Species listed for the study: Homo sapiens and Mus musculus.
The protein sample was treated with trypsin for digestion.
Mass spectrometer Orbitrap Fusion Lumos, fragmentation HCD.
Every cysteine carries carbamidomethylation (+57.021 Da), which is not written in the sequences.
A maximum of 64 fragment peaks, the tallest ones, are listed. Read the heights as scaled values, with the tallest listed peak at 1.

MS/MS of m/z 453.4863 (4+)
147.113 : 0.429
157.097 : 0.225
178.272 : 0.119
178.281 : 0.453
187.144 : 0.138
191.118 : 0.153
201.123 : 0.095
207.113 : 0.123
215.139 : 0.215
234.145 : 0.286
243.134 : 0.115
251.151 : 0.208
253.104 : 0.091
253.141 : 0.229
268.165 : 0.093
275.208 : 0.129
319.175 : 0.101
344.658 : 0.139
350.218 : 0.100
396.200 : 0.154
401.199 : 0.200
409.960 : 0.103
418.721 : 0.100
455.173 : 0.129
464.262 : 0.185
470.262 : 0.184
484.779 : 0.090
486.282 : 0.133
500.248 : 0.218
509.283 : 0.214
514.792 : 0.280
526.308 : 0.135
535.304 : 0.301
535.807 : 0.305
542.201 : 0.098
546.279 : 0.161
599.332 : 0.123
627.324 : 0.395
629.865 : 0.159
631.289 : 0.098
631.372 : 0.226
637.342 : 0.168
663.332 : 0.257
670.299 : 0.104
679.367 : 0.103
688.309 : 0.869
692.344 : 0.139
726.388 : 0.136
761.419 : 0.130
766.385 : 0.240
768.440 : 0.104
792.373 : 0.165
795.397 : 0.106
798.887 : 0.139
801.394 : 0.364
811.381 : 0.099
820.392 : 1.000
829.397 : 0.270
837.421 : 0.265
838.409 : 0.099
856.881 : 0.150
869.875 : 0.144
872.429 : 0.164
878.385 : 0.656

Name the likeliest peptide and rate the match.
GVQQRLQEALGMHESK
Assignment confidence: confident

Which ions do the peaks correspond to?
147.113 -> y1; 157.097 -> b2; 234.145 -> y2; 344.658 -> y6²⁺; 401.199 -> y7²⁺; 455.173 -> GMHE internal; 500.248 -> y4; 526.308 -> QQRL internal; 631.289 -> y5; 670.299 -> y6-H2O; 688.309 -> y6; 801.394 -> y7; 872.429 -> y8

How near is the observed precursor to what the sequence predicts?
The theoretical value, m/z 453.4862, yields a relative error of +0.3 ppm.